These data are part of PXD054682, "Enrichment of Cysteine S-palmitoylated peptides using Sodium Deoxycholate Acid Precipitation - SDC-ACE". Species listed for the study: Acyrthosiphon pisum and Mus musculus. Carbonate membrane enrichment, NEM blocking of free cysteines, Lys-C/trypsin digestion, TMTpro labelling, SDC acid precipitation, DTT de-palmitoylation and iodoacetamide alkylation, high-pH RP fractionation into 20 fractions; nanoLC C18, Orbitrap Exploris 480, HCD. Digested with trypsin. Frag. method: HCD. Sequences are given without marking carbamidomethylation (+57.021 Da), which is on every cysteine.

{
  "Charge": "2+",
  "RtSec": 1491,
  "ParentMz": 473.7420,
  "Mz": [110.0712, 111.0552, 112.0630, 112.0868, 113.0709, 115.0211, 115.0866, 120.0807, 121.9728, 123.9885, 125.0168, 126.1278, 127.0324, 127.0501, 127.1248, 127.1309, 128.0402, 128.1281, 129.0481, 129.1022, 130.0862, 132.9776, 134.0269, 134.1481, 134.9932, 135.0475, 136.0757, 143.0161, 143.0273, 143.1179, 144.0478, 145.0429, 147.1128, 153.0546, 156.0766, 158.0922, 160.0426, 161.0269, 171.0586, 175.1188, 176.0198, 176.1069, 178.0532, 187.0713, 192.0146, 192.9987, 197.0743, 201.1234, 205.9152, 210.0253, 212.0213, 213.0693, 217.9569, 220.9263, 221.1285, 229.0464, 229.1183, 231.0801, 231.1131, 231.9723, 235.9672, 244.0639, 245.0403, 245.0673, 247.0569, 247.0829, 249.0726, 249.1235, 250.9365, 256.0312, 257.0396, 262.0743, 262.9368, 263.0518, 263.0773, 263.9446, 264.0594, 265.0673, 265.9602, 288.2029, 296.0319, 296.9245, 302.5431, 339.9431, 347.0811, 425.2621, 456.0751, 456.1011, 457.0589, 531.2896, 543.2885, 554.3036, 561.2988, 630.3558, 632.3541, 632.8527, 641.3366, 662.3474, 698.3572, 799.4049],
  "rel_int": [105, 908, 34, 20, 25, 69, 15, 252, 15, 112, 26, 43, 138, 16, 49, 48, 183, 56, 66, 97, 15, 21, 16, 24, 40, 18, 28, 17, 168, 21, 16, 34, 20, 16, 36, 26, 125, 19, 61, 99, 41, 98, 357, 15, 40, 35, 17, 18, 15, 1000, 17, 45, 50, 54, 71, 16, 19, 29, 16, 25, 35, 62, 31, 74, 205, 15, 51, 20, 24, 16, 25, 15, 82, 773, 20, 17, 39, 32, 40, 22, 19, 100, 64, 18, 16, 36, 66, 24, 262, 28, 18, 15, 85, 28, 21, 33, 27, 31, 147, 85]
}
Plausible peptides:
* FTGSEIRH - 85%
Mods: none
Calculated monoisotopic mass: 945.4668 Da
Explained intensity: 11%
Taxon: Mus musculus
Fragment matches: 156.0766 = y1, 425.2621 = y3, 554.3036 = y4, 641.3366 = y5, 698.3572 = y6, 799.4049 = y7, 249.1235 = b2, 231.1131 = b2-H2O, 221.1285 = a2, 110.0712 = immonium H, 112.0868 = immonium R-NH3, 120.0807 = immonium F